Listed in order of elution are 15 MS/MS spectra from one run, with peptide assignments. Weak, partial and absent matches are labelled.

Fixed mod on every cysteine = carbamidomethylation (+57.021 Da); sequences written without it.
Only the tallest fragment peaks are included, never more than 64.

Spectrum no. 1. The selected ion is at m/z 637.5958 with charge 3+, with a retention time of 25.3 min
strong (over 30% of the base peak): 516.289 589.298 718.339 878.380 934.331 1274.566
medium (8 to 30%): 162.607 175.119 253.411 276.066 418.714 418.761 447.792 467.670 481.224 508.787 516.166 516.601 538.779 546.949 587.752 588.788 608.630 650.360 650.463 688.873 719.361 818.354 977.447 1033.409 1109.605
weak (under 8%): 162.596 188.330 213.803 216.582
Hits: {"DCTQHYEVCSDNQVR": "probable, 90%"}
Calculated monoisotopic mass: 1909.7683 Da
Bonds covered: 6 of 14
Measured neutral mass: 1909.766 Da
Peak assignments:
  175.119 y1
  276.066 b2
  467.670 b7^2
  516.289 y4
  718.339 y6
  818.354 y13^2
  878.380 y7
  934.331 b7
  977.447 y8
  1033.409 b8

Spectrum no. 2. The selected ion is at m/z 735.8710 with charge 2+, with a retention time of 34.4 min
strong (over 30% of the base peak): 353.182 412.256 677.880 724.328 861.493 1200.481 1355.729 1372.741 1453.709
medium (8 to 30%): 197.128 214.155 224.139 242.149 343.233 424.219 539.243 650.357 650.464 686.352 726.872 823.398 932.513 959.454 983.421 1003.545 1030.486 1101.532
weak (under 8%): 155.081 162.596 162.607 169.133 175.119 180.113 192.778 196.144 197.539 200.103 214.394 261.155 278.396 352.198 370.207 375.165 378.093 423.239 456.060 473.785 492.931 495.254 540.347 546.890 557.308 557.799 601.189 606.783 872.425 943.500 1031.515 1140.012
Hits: {"QLQAASSFKS(+79.97)PVK": "confident, 99%"}
Calculated monoisotopic mass: 1469.7279 Da
Bonds covered: 6 of 12
Measured neutral mass: 1469.727 Da
Peak assignments:
  169.133 internal PV-CO
  197.128 internal PV
  200.103 internal QA
  214.155 a2
  224.139 b2-H2O
  242.149 b2
  343.233 y3
  352.198 b3-H2O
  353.182 b3-NH3
  370.207 b3
  412.256 y4-H3PO4
  424.219 b4-NH3
  495.254 b5-NH3
  540.347 y5-H3PO4
  606.783 y11-NH3^2
  872.425 y7
  932.513 y9-H3PO4
  943.500 b9-H2O
  959.454 y8
  1003.545 y10-H3PO4
  1030.486 y9
  1101.532 y10

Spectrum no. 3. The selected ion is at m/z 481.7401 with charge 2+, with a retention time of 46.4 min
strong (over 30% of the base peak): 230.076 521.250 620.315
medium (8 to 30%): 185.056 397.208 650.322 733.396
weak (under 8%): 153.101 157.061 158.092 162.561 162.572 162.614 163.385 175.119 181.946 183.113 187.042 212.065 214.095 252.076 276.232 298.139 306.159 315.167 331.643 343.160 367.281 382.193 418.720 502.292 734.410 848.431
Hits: {"NN(+0.98)IVNTMR": "probable, 90%", "N(+0.98)NIVNTMR": "unlikely, 5%"}
Calculated monoisotopic mass: 961.4651 Da
Bonds covered: 6 of 7
Measured neutral mass: 961.466 Da
Peak assignments (best match):
  158.092 y1-NH3
  175.119 y1
  212.065 b2-H2O
  230.076 b2
  306.159 y2
  315.167 a3
  343.160 b3
  521.250 y4
  620.315 y5
  733.396 y6
  848.431 y7

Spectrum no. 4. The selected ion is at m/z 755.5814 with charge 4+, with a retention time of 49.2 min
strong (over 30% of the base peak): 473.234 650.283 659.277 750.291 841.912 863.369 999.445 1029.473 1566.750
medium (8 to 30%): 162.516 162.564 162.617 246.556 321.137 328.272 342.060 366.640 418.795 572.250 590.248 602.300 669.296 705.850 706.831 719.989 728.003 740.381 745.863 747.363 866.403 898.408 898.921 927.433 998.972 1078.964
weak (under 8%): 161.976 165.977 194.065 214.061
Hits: {"HTSYTCICGSGN(+0.98)NSSILHYGHAGAPNDK": "possible, 40%", "HTSYTCICGSGNN(+0.98)SSILHYGHAGAPNDK": "possible, 40%", "anything else": "unlikely, 20%"}
Measured neutral mass: 3018.296 Da
Peak assignments (best match):
  366.640 b6-H2O^2
  473.234 y4
  572.250 b5-H2O
  590.248 b5
  740.381 y14^2
  750.291 b6
  863.369 b7
  866.403 y9
  898.408 y17^2
  998.972 y20^2
  1029.473 y10
  1078.964 y21^2
  1566.750 y15

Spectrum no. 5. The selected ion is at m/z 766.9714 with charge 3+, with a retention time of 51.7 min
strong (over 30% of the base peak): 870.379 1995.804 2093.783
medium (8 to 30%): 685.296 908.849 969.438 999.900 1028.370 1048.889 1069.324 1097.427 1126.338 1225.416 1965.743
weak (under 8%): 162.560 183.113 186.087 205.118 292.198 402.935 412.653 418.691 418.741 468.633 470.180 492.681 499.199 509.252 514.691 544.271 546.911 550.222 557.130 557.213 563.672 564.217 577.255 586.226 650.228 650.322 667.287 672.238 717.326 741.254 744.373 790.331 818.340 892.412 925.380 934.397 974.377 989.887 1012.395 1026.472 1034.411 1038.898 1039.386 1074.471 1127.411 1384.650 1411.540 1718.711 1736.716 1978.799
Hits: {"ACTHSDS(+79.97)TEGVGQVSHTMEVS": "likely, 80%", "ACTHSDST(+79.97)EGVGQVSHTMEVS": "unlikely, 15%"}
Measured neutral mass: 2297.892 Da
Peak assignments (best match):
  205.118 y2
  470.180 b4
  514.691 b10-H3PO4^2
  557.213 b5
  563.672 b10^2
  564.217 b11-H3PO4^2
  672.238 b6
  685.296 y6-H2O
  741.254 b7-H3PO4
  790.331 y7
  818.340 b16-H3PO4^2
  908.849 b17-H2O^2
  934.397 b18-H3PO4^2
  974.377 b18-H2O^2
  1028.370 b10-H3PO4
  1034.411 y19^2
  1038.898 b19-H2O^2
  1039.386 b19-NH3^2
  1069.324 b9
  1074.471 y10
  1097.427 b20^2
  1126.338 b10
  1225.416 b11
  1736.716 b17-H3PO4
  1965.743 b18

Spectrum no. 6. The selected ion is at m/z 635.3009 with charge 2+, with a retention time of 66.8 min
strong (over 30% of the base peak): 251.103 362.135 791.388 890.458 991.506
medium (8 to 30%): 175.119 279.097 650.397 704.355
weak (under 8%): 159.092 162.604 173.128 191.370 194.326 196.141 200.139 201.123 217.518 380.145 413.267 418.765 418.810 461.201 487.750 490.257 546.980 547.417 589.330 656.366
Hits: {"DYTVSDVSIDR": "confident, 99%"}
Calculated monoisotopic mass: 1268.5885 Da
Bonds covered: 7 of 10
Measured neutral mass: 1268.587 Da
Peak assignments:
  173.128 internal TV-CO
  175.119 y1
  201.123 internal TV
  251.103 a2
  279.097 b2
  362.135 b3-H2O
  380.145 b3
  461.201 b4-H2O
  490.257 y4
  589.330 y5
  704.355 y6
  791.388 y7
  890.458 y8
  991.506 y9

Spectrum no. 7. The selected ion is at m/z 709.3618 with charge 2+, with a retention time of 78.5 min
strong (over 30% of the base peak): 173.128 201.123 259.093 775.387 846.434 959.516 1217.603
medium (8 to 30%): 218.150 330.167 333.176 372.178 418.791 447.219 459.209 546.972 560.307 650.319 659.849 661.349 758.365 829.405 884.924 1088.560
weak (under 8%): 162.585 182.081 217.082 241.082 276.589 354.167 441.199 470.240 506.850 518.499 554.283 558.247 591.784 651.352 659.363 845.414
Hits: {"SIEELANTLNN(+0.98)AK": "probable, 90%", "SIEELANTLN(+0.98)NAK": "unlikely, 5%"}
Calculated monoisotopic mass: 1416.7096 Da
Bonds covered: 10 of 12
Measured neutral mass: 1416.709 Da
Peak assignments (best match):
  173.128 a2
  201.123 b2
  218.150 y2
  241.082 internal EE-H2O
  259.093 internal EE
  330.167 b3
  333.176 y3
  354.167 internal IEE-H2O
  372.178 internal IEE
  441.199 b4-H2O
  447.219 y4
  459.209 b4
  554.283 b5-H2O
  560.307 y5
  661.349 y6
  758.365 y7-NH3
  775.387 y7
  829.405 y8-NH3
  846.434 y8
  959.516 y9
  1088.560 y10
  1217.603 y11

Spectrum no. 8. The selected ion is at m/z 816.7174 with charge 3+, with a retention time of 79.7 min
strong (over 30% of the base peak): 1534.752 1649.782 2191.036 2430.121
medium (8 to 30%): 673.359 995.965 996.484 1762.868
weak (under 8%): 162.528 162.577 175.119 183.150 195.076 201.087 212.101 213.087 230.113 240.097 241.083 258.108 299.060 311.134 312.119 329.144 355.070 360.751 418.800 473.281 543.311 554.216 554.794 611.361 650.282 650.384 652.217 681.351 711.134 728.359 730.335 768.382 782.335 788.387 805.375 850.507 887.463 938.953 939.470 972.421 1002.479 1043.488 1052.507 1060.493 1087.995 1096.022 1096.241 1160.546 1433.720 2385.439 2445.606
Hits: {"QEAENNLN(+0.98)TFRQDVDEAALNR": "likely, 70%", "QEAENNLNTFRQ(+0.98)DVDEAALNR": "unlikely, 15%", "anything else": "unlikely, 15%"}
Measured neutral mass: 2447.130 Da
Peak assignments (best match):
  175.119 y1
  201.087 internal EA
  230.113 a2
  240.097 b2-H2O
  241.083 b2-NH3
  258.108 b2
  311.134 b3-H2O
  312.119 b3-NH3
  329.144 b3
  473.281 y4
  554.216 b5-H2O
  673.359 y6
  782.335 b7-NH3
  788.387 y7
  887.463 y8
  938.953 y16^2
  995.965 y17^2
  1002.479 y9
  1060.493 y18^2
  1096.022 y19^2
  1160.546 y20^2
  1433.720 y12
  1534.752 y13
  1649.782 y14
  1762.868 y15
  2191.036 y19

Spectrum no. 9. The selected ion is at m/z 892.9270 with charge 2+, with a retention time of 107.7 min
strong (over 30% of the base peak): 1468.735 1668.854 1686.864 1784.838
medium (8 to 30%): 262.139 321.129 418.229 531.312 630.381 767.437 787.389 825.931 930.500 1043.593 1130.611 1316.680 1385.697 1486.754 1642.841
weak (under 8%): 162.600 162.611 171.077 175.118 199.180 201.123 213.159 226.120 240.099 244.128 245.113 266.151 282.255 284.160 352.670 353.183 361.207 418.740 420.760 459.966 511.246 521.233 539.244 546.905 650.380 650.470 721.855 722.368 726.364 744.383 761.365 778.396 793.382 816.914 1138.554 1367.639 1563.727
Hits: {"LSTS(+79.97)GESLYHVLGVDK": "likely, 75%", "LST(+79.97)SGESLYHVLGVDK": "unlikely, 25%"}
Measured neutral mass: 1783.839 Da
Peak assignments (best match):
  201.123 b2
  244.128 y2-H2O
  245.113 y2-NH3
  262.139 y2
  284.160 b3-H2O
  361.207 y3
  418.229 y4
  531.312 y5
  630.381 y6
  767.437 y7
  787.389 y15-H3PO4^2
  930.500 y8
  1043.593 y9
  1130.611 y10
  1316.680 y12
  1385.697 y13-H3PO4
  1486.754 y14-H3PO4
  1784.838 prec

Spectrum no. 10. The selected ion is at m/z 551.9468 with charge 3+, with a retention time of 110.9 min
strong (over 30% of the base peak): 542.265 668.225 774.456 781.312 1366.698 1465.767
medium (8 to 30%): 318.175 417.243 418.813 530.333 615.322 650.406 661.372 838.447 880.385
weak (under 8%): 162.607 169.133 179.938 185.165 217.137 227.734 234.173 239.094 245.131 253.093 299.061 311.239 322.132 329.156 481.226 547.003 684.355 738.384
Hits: {"DHADNN(+0.98)IVIMLVGNK": "likely, 70%", "DHADN(+0.98)NIVIMLVGNK": "unlikely, 25%"}
Measured neutral mass: 1652.819 Da
Peak assignments (best match):
  217.137 internal IM-CO
  245.131 internal IM
  253.093 b2
  318.175 y3
  417.243 y4
  530.333 y5
  661.372 y6
  668.225 b6
  774.456 y7
  781.312 b7
  880.385 b8

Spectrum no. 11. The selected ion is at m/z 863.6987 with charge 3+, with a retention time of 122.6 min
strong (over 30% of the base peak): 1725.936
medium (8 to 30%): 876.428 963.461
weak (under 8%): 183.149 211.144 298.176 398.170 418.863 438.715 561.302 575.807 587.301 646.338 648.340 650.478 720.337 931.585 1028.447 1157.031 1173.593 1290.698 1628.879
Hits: {"YAYYNGCSS(+79.97)PTAPLSPMSPPGYK at M+1": "possible, 50%", "YAYYNGCS(+79.97)SPTAPLSPMSPPGYK at M+1": "unlikely, 15%", "YAYY(+79.97)NGCSSPTAPLSPMSPPGYK at M+1": "unlikely, 10%", "YAYY(+79.97)N(+0.98)GCSSPTAPLSPMSPPGYK": "unlikely, 5%", "anything else": "unlikely, 20%"}
Measured neutral mass: 2588.074 Da (M+1 peak)
Peak assignments (best match):
  298.176 internal PLS
  398.170 b3
  438.715 y8^2
  561.302 y5
  587.301 y11^2
  648.340 y6
  876.428 y8
  963.461 y9
  1173.593 y11

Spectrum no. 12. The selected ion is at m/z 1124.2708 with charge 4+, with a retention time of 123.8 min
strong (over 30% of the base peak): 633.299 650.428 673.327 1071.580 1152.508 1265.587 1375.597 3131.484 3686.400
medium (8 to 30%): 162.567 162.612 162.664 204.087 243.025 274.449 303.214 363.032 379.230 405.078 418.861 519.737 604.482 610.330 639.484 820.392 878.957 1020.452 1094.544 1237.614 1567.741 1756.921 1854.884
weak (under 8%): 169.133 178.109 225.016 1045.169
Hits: {"RLSDSNFMSNLPNGYMSDLQRPDPPQQSPAPVLS(+79.97)PGSQER at M+1": "possible, 55%", "anything else": "possible, 45%"}
Measured neutral mass: 4493.054 Da (M+1 peak)
Peak assignments:
  519.737 b9^2
  610.330 y12-H3PO4^2
  633.299 b11^2
  673.327 b6
  820.392 b7
  878.957 y17-H3PO4^2
  1020.452 b9-H2O
  1152.508 b10
  1265.587 b11
  1756.921 y17-H3PO4
  1854.884 y17

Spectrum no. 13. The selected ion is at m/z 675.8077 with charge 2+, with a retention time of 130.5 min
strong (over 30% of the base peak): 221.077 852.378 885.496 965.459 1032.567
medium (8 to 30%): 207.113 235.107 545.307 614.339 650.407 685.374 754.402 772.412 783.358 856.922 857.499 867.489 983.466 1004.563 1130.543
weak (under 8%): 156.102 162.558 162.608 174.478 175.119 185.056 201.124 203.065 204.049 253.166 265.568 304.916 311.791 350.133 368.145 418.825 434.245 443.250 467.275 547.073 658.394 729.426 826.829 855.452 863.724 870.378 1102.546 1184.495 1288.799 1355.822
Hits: {"LRQS(+79.97)FASLFSD": "confident, 99%"}
Calculated monoisotopic mass: 1349.6017 Da
Bonds covered: 4 of 10
Measured neutral mass: 1349.601 Da
Peak assignments:
  201.124 internal SL
  203.065 y2-H2O
  207.113 internal FS-CO
  221.077 y2
  235.107 internal FS
  253.166 b2-NH3
  350.133 y3-H2O
  368.145 y3
  443.250 b8-H3PO4^2
  467.275 b4-H3PO4
  614.339 b5-H3PO4
  685.374 b6-H3PO4
  772.412 b7-H3PO4
  783.358 b6
  852.378 b7-H2O
  870.378 b7
  885.496 b8-H3PO4
  965.459 b8-H2O
  983.466 b8
  1032.567 b9-H3PO4
  1102.546 a9
  1130.543 b9

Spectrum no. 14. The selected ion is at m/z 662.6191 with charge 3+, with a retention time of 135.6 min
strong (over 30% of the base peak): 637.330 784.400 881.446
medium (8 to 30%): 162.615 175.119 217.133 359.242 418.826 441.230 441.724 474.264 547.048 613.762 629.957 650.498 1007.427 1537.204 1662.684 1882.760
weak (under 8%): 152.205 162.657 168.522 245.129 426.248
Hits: {"S(+79.97)PSHLSWDDPFYDIAR": "possible, 55%", "SPSHLS(+79.97)WDDPFYDIAR": "unlikely, 20%", "SPS(+79.97)HLSWDDPFYDIAR": "unlikely, 15%"}
Measured neutral mass: 1984.835 Da
Peak assignments (best match):
  175.119 y1
  217.133 internal PF-CO
  245.129 internal PF
  359.242 y3
  441.230 y7^2
  474.264 y4
  629.957 prec-H3PO4^3
  637.330 y5
  784.400 y6
  881.446 y7
  1007.427 b9-H3PO4

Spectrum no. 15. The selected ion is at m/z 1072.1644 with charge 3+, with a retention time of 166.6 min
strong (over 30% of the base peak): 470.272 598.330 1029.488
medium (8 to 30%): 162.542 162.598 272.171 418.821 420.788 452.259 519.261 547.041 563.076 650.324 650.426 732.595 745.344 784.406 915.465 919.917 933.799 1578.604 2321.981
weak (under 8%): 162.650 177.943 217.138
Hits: {"IIYPGSQEFVGPELMDQT(+79.97)VNMWQPTPR at M+1": "unlikely, 30%", "IIYPGS(+79.97)QEFVGPELMDQTVNMWQPTPR at M+1": "unlikely, 25%", "IIY(+79.97)PGSQEFVGPELMDQTVNMWQPTPR at M+1": "unlikely, 5%", "anything else": "possible, 40%"}
Measured neutral mass: 3213.471 Da (M+1 peak)
Peak assignments (best match):
  272.171 y2
  452.259 y4-H2O
  470.272 y4
  598.330 y5
  784.406 y6
  1029.488 y8

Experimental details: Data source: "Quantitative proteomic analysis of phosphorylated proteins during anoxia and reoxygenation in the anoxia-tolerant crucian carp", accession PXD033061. Species: Carassius carassius. The study asks how protein phosphorylation in the brain and liver of the anoxia-tolerant crucian carp changes during anoxia and reoxygenation. Fish were kept 5 days in normoxia, 5 days in anoxia, or 5 days in anoxia followed by 1 day of reoxygenation, and phosphopeptides were quantified label-free. This deposit holds only brain runs. Recorded for this sample: material: brain; extract: phosphopeptides (TiO2 enrichment). For digestion, trypsin was used. The mass spectrometer used for acquisition was Q Exactive.